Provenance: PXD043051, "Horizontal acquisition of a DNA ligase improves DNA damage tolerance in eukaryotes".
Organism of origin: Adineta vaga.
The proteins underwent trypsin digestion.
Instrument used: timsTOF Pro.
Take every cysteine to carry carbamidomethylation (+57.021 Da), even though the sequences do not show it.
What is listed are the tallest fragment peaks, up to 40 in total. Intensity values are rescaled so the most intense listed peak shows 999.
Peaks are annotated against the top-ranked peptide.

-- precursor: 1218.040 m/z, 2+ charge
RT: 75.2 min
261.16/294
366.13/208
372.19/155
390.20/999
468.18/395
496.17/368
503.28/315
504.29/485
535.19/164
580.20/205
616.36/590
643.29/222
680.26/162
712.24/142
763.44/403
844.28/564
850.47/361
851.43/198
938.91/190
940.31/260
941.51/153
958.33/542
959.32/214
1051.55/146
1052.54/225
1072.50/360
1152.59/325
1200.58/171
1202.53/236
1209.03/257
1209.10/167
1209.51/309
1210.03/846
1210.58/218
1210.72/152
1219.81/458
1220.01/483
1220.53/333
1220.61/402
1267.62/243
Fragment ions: 261.16 (y2 +NK) | 390.20 (y3 +E) | 503.28 (y4 +I) | 616.36 (y5 +L) | 763.44 (y6 +F) | 850.47 (y7 +S) | 1051.55 (y9 +NS) | 1152.59 (y10 +T) | 1267.62 (y11 +D) | 1072.50 (y19^2+) | 496.17 (b4) | 844.28 (b7 +TSC) | 958.33 (b8 +N) | 372.19 (y3-H2O) | 940.31 (b8-H2O) | 468.18 (a4) | 1209.03 (precursor-H2O^2+)
Candidate: MCGFTSCNPLDTNSSFLIENK (99%)
Modifications: only the fixed ones; Theoretical neutral mass: 2434.0603 Da; Order taken from the database: M1-C2, G3-F4, T5-C7, P9-L10, N13-S14, N20-K21